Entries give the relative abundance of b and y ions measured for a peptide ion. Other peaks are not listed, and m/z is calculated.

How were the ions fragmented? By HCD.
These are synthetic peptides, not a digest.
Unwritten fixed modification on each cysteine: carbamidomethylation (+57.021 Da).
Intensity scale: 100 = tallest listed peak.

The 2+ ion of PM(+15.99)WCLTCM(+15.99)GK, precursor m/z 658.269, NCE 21
147.113=5% = y1 / 204.134=6% = y2 / 245.095=81% = b2 / 351.170=5% = y3 / 431.175=19% = b3 /
511.200=5% = y4 / 536.225=4% = y8 2+ / 591.205=5% = b4 / 609.742=23% = y9 2+ / 612.248=25% = y5 /
704.289=13% = b5 / 725.332=11% = y6 / 885.363=32% = y7 / 1071.442=100% = y8 / 1218.477=4% = y9

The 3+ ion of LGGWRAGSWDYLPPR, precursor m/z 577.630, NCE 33
171.113=9% = b2 / 175.119=20% = y1 / 185.116=10% = y3 2+ / 228.134=3% = b3 / 241.658=2% = y4 2+ /
272.172=8% = y2 / 369.224=100% = y3 / 414.214=1% = b4 / 482.309=29% = y4 / 486.246=1% = b9 2+ /
543.759=8% = b10 2+ / 570.315=4% = b5 / 625.291=1% = b11 2+ / 641.352=2% = b6 / 645.372=33% = y5 /
659.339=3% = y11 2+ / 698.373=3% = b7 / 752.378=4% = y12 2+ / 760.399=19% = y6 / 780.889=21% = y13 2+ /
785.405=10% = b8 / 809.400=60% = y14 2+ / 946.478=1% = y7 / 971.485=4% = b9 / 1033.510=1% = y8 /
1086.512=34% = b10 / 1090.532=1% = y9 / 1161.569=1% = y10 / 1249.575=12% = b11 / 1362.659=1% = b12

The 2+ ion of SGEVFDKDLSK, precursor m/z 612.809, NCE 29
145.061=25% = b2 / 147.113=18% = y1 / 234.145=24% = y2 / 274.103=100% = b3 / 347.229=22% = y3 /
353.193=1% = y6 2+ / 373.172=19% = b4 / 426.727=9% = y7 2+ / 439.698=1% = b8 2+ / 462.256=13% = y4 /
476.261=30% = y8 2+ / 520.240=4% = b5 / 539.756=1% = b10 2+ / 540.782=13% = y9 2+ / 569.293=18% = y10 2+ /
590.351=24% = y5 / 635.267=5% = b6 / 705.378=36% = y6 / 763.362=2% = b7 / 852.446=94% = y7 /
878.389=20% = b8 / 951.515=31% = y8 / 991.473=10% = b9 / 1078.505=6% = b10 / 1080.557=4% = y9 /
1137.579=1% = y10

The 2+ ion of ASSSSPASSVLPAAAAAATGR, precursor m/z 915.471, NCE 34
159.076=4% = b2 / 175.119=9% = y1 / 232.140=2% = y2 / 246.108=2% = b3 / 333.140=1% = b4 /
333.188=3% = y3 / 404.225=3% = y4 / 428.735=2% = y10 2+ / 475.262=3% = y5 / 546.299=4% = y6 /
617.337=6% = y7 / 688.374=4% = y8 / 759.411=3% = y9 / 856.464=100% = y10 / 969.548=43% = y11 /
1068.616=14% = y12 / 1155.648=18% = y13 / 1242.680=17% = y14 / 1313.717=5% = y15 / 1410.770=34% = y16 /
1497.802=2% = y17

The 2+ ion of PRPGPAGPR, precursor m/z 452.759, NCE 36
175.119=33% = y1 / 254.161=58% = b2 / 404.233=10% = y8 2+ / 497.283=10% = y5 / 554.305=11% = y6 /
633.347=18% = b7 / 651.357=100% = y7

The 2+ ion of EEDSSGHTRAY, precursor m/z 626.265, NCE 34
182.081=17% = y1 / 259.092=24% = b2 / 324.167=10% = y5 2+ / 352.677=12% = y6 2+ / 396.193=23% = y7 2+ /
409.219=23% = y3 / 439.709=61% = y8 2+ / 497.223=48% = y9 2+ / 500.210=14% = b9 2+ / 510.267=65% = y4 /
535.729=32% = b10 2+ / 561.744=24% = y10 2+ / 647.326=45% = y5 / 704.347=87% = y6 / 742.264=10% = b7 /
791.379=70% = y7 / 878.411=49% = y8 / 993.438=100% = y9

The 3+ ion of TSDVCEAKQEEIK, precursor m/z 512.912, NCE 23
147.113=2% = y1 / 189.087=26% = b2 / 260.197=6% = y2 / 304.114=3% = b3 / 387.721=1% = y6 2+ /
389.239=1% = y3 / 403.182=1% = b4 / 423.240=4% = y7 2+ / 446.197=1% = b8 2+ / 487.761=1% = y8 2+ /
518.282=1% = y4 / 567.777=12% = y9 2+ / 574.748=1% = b10 2+ / 617.311=15% = y10 2+ / 639.269=3% = b11 2+ /
646.341=1% = y5 / 674.824=100% = y11 2+ / 692.256=1% = b6 / 718.340=49% = y12 2+ / 774.436=1% = y6

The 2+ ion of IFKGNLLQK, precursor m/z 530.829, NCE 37
147.113=29% = y1 / 261.160=9% = b2 / 275.171=23% = y2 / 337.205=1% = b6 2+ / 388.255=17% = y3 /
389.255=4% = b3 / 400.753=31% = y7 2+ / 446.276=2% = b4 / 474.287=19% = y8 2+ / 501.340=10% = y4 /
560.319=12% = b5 / 615.382=8% = y5 / 672.404=100% = y6 / 673.403=48% = b6 / 786.487=5% = b7 /
800.499=74% = y7 / 947.567=26% = y8

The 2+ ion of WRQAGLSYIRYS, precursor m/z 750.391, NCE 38
269.113=35% = y2 / 343.188=65% = b2 / 400.214=10% = b7 2+ / 425.214=21% = y3 / 471.246=9% = b3 /
481.746=4% = b8 2+ / 538.298=16% = y4 / 542.283=6% = b4 / 599.305=16% = b5 / 616.338=97% = b10 2+ /
657.352=22% = y11 2+ / 697.870=15% = b11 2+ / 701.362=16% = y5 / 712.389=25% = b6 / 788.394=37% = y6 /
799.421=54% = b7 / 901.478=12% = y7 / 958.499=56% = y8 / 962.484=76% = b8 / 1029.536=70% = y9 /
1075.568=26% = b9 / 1157.595=100% = y10

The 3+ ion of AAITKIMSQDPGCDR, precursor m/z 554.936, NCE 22
143.081=26% = b2 / 175.119=3% = y1 / 256.166=13% = b3 / 290.146=1% = y2 / 302.629=87% = y5 2+ /
357.213=6% = b4 / 360.142=13% = y6 2+ / 365.220=1% = b7 2+ / 408.736=1% = b8 2+ / 424.172=3% = y7 2+ /
450.177=2% = y3 / 467.688=7% = y8 2+ / 472.765=2% = b9 2+ / 485.308=2% = b5 / 507.198=11% = y4 /
530.279=14% = b10 2+ / 578.805=1% = b11 2+ / 589.750=1% = y10 2+ / 598.392=6% = b6 / 604.251=100% = y5 /
653.798=15% = y11 2+ / 704.321=64% = y12 2+ / 719.278=22% = y6 / 729.433=10% = b7 / 760.863=69% = y13 2+ /
796.382=8% = y14 2+ / 816.465=4% = b8 / 847.336=2% = y7 / 934.368=3% = y8 / 944.523=3% = b9 /
1059.550=16% = b10 / 1065.409=2% = y9 / 1178.493=1% = y10

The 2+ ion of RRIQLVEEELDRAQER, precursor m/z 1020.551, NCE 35
175.119=23% = y1 / 304.162=3% = y2 / 313.210=4% = b2 / 503.257=23% = y4 / 554.352=3% = b4 /
659.358=49% = y5 / 691.375=4% = b11 2+ / 864.450=5% = y14 2+ / 868.974=17% = b14 2+ / 895.547=12% = b7 /
933.495=96% = b15 2+ / 942.500=100% = y15 2+ / 1024.590=6% = b8 / 1145.555=5% = y9 / 1381.743=23% = b11

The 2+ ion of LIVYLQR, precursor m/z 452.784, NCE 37
175.119=28% = y1 / 227.175=26% = b2 / 290.166=1% = y4 2+ / 303.178=8% = y2 / 326.244=1% = b3 /
416.262=20% = y3 / 489.307=1% = b4 / 579.325=48% = y4 / 678.393=100% = y5 / 791.477=10% = y6

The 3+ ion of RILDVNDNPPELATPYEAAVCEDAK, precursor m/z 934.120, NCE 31
147.113=5% = y1 / 218.150=7% = y2 / 333.177=5% = y3 / 383.277=5% = b3 / 462.219=7% = y4 /
470.746=7% = b8 2+ / 498.303=13% = b4 / 519.272=7% = b9 2+ / 567.799=3% = b10 2+ / 597.372=10% = b5 /
622.250=26% = y5 / 626.779=20% = y11 2+ / 632.320=11% = b11 2+ / 677.303=2% = y12 2+ / 688.862=4% = b12 2+ /
711.415=7% = b6 / 721.319=15% = y6 / 724.381=4% = b13 2+ / 774.904=5% = b14 2+ / 792.356=18% = y7 /
826.442=32% = b7 / 863.393=20% = y8 / 930.938=17% = y17 2+ / 940.485=100% = b8 / 992.435=16% = y9 /
1037.537=3% = b9 / 1155.499=10% = y10 / 1252.551=59% = y11 / 1263.633=17% = b11 / 1353.599=13% = y12 /
1376.717=6% = b12 / 1424.636=7% = y13 / 1447.754=9% = b13 / 1548.802=10% = b14